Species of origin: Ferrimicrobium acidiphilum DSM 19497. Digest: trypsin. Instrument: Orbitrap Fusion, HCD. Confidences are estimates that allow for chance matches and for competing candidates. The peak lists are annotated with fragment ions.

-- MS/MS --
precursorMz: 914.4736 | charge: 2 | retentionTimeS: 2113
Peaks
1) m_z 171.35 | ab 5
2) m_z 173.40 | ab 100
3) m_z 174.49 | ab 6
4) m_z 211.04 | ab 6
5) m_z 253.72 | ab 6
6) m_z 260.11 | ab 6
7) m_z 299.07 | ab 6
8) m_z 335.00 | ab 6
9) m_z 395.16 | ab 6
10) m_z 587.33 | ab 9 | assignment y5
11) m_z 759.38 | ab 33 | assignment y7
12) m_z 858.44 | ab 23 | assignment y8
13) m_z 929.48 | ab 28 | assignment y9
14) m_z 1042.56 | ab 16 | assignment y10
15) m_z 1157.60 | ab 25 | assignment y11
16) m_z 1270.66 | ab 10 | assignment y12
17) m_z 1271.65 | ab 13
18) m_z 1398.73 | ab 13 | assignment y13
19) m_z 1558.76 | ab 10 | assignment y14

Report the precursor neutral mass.
1826.933 Da, i.e. (m/z − 1.00728) × 2.

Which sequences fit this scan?
VAVC(+57.02)QLDLAVGDLQGNR
Posterior probability: 99%